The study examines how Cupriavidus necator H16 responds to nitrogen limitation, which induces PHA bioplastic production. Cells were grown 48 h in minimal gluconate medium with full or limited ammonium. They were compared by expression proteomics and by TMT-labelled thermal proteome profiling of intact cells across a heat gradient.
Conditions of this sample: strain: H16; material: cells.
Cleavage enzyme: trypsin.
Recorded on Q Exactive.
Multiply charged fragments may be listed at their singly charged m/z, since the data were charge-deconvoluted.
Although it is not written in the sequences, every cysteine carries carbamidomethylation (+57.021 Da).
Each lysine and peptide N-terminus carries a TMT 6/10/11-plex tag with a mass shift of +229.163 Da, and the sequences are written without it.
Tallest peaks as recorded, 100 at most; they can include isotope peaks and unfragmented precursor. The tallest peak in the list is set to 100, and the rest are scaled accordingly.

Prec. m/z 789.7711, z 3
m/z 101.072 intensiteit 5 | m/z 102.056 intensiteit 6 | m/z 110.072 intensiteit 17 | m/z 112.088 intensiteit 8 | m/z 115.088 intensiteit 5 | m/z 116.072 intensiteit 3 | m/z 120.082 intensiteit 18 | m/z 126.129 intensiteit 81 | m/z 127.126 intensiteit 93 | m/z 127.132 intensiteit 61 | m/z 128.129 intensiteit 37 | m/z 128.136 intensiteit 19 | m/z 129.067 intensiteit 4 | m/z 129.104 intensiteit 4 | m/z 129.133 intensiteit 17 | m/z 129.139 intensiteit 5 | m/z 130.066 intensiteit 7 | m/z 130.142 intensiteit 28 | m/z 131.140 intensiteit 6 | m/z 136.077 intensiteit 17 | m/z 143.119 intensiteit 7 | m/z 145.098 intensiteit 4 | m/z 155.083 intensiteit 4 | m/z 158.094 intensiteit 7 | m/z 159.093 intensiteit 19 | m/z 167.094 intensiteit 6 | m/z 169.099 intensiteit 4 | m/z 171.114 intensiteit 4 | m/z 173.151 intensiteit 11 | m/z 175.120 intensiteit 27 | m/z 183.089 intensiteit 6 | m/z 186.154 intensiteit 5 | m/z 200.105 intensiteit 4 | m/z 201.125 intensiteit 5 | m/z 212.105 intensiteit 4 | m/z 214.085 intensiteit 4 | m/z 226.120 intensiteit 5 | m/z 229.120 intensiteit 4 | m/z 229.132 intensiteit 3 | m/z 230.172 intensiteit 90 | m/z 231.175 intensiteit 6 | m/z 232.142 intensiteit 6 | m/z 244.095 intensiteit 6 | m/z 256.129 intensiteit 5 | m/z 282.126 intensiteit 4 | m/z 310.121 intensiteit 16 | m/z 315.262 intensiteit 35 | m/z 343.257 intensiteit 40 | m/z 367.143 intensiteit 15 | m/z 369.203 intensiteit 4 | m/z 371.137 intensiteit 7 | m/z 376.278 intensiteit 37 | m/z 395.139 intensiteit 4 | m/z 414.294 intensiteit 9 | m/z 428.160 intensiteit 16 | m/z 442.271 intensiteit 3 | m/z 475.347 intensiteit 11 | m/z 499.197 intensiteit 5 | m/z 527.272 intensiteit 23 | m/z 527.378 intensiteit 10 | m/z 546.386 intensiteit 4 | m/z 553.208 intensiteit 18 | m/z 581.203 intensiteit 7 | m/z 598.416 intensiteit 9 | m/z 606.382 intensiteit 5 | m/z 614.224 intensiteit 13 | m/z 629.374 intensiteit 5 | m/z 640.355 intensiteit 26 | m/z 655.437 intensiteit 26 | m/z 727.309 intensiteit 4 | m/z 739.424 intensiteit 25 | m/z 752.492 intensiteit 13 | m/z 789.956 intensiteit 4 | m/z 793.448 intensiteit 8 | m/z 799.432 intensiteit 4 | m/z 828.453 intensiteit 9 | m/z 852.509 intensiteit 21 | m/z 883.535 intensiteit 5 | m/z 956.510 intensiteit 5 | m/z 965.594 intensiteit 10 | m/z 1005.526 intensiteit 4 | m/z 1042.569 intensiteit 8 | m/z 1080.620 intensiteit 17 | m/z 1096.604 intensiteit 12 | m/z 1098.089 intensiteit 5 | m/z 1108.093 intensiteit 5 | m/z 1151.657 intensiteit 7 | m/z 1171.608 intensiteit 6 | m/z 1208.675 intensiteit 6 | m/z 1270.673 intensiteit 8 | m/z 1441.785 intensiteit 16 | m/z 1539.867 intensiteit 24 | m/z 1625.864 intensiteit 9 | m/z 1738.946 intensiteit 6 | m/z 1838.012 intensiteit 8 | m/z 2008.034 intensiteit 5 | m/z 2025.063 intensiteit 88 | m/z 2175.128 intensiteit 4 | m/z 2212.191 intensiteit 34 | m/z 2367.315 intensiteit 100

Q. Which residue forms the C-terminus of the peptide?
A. R, that is, arginine.

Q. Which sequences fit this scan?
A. IPGMAEIRVEGNEIVVGGAAR
ID confidence: high
Other possibilities: none close

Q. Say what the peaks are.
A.
m/z 102.056: imm. E
m/z 112.088: imm. R-NH3
m/z 126.129: reporter
m/z 127.126: reporter
m/z 127.132: reporter
m/z 128.129: reporter
m/z 128.136: reporter
m/z 129.133: reporter
m/z 129.139: reporter
m/z 130.142: reporter
m/z 131.140: reporter
m/z 158.094: y1-NH3
m/z 175.120: y1
m/z 200.105: GAA internal
m/z 229.132: y2-NH3
m/z 230.172: intact tag
m/z 231.175: intact tag 13C
m/z 315.262: a1
m/z 343.257: b1
m/z 629.374: y7
m/z 828.453: b6
m/z 1042.569: y11
m/z 1080.620: b8-NH3
m/z 1171.608: y12
m/z 1270.673: y13
m/z 1539.867: y15
m/z 1625.864: b13
m/z 1738.946: b14
m/z 1838.012: b15
m/z 2008.034: y20-NH3
m/z 2025.063: y20
m/z 2367.315: precursor